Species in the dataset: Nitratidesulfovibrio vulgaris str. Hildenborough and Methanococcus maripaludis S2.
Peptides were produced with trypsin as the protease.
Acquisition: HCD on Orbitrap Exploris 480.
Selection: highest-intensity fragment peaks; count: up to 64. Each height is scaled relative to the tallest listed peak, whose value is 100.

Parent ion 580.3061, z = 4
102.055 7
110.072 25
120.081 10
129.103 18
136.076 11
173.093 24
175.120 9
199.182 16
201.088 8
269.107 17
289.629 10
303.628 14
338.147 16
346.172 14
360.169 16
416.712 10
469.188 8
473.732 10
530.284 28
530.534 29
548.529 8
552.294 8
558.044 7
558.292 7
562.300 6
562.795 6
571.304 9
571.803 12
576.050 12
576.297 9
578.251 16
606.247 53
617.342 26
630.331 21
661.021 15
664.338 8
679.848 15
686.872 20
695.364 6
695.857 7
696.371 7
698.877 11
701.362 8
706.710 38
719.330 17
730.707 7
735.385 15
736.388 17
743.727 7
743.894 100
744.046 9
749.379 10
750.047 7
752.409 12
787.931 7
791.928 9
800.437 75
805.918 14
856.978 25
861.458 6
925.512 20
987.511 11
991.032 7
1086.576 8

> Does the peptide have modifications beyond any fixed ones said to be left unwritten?
No, none to report.

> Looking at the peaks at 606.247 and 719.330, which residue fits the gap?
Subtraction gives 113.083, which matches the residue mass of leucine or isoleucine (L/I) (113.084).

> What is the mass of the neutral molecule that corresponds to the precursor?
Computed: 2317.195 Da. Method: (m/z − 1.00728) × 4.

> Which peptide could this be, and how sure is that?
1. AEHMHILNLWRDEALREGK | 0.99

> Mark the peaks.
102.055 Imm-E, 110.072 Imm-H, 129.103 y1-H2O, 173.093 a2, 201.088 b2, 269.107 internal HM, 303.628 b5++, 338.147 b3, 360.169 b6++, 416.712 b7++, 469.188 b4, 473.732 b8++, 530.284 y17++++, 530.534 y17++++ iso1, 571.304 internal LWRD, 576.050 prec-NH3++++, 576.297 prec-NH3++++ iso1, 578.251 a5, 606.247 b5, 617.342 y15+++, 630.331 y10++, 661.021 y16+++, 686.872 y11++, 701.362 b11++, 706.710 y17+++, 719.330 b6, 735.385 y12-NH3++, 743.894 y12++, 791.928 y13-NH3++, 800.437 y13++, 856.978 y14++, 925.512 y15++, 991.032 y16++